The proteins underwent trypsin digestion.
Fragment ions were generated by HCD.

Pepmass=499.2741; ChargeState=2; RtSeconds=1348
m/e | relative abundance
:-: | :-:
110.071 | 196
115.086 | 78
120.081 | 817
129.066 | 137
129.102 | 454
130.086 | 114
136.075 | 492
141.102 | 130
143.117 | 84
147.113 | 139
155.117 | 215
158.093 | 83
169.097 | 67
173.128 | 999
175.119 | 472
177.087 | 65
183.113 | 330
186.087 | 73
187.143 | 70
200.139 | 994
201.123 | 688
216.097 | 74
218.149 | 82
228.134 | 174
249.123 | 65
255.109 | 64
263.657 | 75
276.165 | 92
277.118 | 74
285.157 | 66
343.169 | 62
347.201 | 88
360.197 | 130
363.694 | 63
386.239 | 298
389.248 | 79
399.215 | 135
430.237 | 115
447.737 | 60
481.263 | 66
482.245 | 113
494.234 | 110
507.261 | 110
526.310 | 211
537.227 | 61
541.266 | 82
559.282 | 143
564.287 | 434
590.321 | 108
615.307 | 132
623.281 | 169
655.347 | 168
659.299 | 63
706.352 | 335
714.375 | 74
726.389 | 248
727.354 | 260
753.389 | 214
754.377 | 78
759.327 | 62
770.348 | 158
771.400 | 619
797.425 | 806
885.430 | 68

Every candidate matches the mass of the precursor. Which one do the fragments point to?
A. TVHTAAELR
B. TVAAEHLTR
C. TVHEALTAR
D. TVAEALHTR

The answer is B.

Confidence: firm, 99%
Annotated peaks: 110.071 H immonium; 158.093 y1-NH3; 173.128 a2; 175.119 y1; 183.113 b2-H2O; 201.123 b2; 263.657 y4^2+; 276.165 y2; 363.694 y6^2+; 389.248 y3; 399.215 y7^2+; 526.310 y4; 655.347 y5; 726.389 y6; 797.425 y7